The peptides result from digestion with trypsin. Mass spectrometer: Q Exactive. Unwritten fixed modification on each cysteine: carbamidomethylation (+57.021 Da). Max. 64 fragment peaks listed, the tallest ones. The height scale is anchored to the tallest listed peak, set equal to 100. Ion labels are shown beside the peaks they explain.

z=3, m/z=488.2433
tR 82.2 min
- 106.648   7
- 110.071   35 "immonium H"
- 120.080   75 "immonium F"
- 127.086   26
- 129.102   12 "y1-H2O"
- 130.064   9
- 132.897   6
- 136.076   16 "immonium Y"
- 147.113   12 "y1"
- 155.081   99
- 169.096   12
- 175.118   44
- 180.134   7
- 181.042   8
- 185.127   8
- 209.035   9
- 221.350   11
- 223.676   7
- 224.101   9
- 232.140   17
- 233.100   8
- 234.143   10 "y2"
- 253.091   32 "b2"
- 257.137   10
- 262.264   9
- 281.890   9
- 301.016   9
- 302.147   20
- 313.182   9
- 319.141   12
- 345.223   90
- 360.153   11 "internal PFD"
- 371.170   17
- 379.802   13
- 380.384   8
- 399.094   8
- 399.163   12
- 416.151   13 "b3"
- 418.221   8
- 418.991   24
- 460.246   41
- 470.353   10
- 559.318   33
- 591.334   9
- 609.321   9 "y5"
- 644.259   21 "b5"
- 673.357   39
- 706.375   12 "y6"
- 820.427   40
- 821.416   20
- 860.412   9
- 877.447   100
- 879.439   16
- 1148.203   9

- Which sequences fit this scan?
  DHYLDLPFDLSK [firm]

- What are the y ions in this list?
  y1, y2, y5 and y6.

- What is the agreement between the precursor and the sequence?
  Calculated m/z: 488.2453; error: -4.0 ppm.